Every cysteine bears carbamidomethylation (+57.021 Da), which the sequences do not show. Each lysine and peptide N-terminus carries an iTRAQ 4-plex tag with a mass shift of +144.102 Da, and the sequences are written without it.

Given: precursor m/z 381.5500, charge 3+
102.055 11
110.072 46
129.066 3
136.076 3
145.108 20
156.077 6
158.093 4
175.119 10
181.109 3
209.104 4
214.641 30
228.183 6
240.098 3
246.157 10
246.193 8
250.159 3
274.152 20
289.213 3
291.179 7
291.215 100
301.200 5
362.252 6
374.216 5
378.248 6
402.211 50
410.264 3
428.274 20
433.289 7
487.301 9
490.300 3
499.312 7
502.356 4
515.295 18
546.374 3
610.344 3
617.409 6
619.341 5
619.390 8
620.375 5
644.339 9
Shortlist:
  EQLEAHK [0.99]
Elemental formula: C44[13C]6H83N13[15N]2O15
Calculated mass: 1141.6335 Da
Share of listed intensity explained: 77%
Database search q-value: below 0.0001
Taxon: Mus musculus
Precursor neutral mass: 1141.628 Da
Residues the ladder does not order: none
Annotation:
mz,ion
291.22,y1
428.27,y2
214.64,y2++
499.31,y3
250.16,y3++
274.15,b1
402.21,b2
515.30,b3
644.34,b4
410.26,y2-H2O
610.34,y4-H2O
246.16,a1
374.22,a2
487.30,a3
181.11,int(AH-CO)
209.10,int(AH)
102.06,imm E
110.07,imm H
145.11,tag ion

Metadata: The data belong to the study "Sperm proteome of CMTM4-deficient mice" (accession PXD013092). The specimen is from Mus musculus. Sample conditions: material: sperm; itraq mix: Cmtm4 knockout and wild type. Digestion: trypsin. The instrument in this experiment was Q Exactive.